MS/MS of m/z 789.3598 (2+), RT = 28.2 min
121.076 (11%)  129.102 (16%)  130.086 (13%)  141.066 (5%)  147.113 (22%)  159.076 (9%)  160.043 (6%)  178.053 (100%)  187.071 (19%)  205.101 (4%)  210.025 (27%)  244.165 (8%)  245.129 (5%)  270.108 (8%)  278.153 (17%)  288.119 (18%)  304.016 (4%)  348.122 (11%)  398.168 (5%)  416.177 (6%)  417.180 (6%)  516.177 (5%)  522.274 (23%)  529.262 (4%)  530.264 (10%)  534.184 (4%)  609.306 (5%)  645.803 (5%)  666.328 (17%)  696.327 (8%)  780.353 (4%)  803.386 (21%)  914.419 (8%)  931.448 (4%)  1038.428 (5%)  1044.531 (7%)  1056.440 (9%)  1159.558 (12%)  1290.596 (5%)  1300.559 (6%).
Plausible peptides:
- GETMDLQHGSPFMK: 99%
Modified residues: none; Formula: C67H104N18O22S2; Monoisotopic mass: 1576.7014 Da; Backbone bonds with an ion: 11 of 13; Protein match: L-lactate dehydrogenase A-like 6A (LDHAL6A, Q6ZMR3); Protein's organism: Homo sapiens; Precursor neutral mass: 1576.705 Da; Residues whose order the peaks leave open: G1-E2, P11-F12
Labelled peaks: y1-H2O (129.10) | y1-NH3 (130.09) | y1 (147.11) | a2 (159.08) | b2 (187.07) | int PF (245.13) | b3-H2O (270.11) | y2 (278.15) | b3 (288.12) | int TMD (348.12) | b5-H2O (516.18) | y4 (522.27) | b5 (534.18) | y5 (609.31) | y11^2 (645.80) | y6 (666.33) | y12^2 (696.33) | p-H2O^2 (780.35) | y7 (803.39) | y8-NH3 (914.42) | y8 (931.45) | b10-H2O (1038.43) | y9 (1044.53) | b10 (1056.44) | y10 (1159.56) | y11 (1290.60) | b12 (1300.56)

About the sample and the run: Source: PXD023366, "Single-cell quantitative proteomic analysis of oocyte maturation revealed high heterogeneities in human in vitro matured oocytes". Origin (species): Homo sapiens. Sample conditions: material: oocyte (single cell); time: germinal vesicle stage; treatment: none (immature). Proteolysis was carried out with trypsin. The instrument in this experiment was Q Exactive HF; ions were fragmented by HCD.